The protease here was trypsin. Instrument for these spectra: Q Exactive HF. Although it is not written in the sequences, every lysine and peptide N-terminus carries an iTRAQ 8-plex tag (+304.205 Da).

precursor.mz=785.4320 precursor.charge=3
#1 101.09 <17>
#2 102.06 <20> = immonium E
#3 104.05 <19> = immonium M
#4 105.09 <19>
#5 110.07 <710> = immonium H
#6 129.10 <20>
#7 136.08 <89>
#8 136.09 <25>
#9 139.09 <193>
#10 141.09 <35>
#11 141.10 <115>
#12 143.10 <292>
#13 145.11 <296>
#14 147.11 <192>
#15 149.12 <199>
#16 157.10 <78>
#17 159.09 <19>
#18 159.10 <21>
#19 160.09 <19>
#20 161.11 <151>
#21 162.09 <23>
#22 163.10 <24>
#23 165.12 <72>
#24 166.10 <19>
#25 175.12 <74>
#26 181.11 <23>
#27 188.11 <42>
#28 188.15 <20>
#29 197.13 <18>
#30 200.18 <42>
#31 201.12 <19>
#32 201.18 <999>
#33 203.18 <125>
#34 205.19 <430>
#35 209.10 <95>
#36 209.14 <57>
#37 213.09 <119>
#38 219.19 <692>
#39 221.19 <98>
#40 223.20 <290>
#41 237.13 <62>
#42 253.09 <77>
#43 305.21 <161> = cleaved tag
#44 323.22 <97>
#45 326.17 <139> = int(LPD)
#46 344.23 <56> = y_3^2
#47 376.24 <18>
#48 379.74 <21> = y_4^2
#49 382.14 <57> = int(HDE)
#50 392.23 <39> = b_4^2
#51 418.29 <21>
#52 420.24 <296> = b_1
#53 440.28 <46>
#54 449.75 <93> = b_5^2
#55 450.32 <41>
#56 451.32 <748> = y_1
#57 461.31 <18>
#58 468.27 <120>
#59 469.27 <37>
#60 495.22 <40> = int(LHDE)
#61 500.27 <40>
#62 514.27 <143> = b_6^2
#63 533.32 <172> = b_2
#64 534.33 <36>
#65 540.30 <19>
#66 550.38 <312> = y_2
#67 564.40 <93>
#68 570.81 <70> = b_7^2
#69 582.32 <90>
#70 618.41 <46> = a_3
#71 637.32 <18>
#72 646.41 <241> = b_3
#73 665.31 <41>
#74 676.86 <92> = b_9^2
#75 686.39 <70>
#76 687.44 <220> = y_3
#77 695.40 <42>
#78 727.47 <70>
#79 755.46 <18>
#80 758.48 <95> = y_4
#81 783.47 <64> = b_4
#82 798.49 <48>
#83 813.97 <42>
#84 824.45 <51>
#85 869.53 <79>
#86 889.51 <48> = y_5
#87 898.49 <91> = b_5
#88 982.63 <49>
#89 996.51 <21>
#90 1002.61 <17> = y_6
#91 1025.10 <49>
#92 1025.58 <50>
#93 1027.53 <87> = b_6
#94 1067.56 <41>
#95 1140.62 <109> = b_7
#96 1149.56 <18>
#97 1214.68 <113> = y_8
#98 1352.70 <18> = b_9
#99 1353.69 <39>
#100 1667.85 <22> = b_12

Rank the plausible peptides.
DLLHDELPDLMAHVK (prob. 0.90)

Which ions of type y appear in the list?
y1, y2, y3, y4, y5, y6 and y8.

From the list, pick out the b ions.
b1, b2, b3, b4, b5, b6, b7, b9 and b12.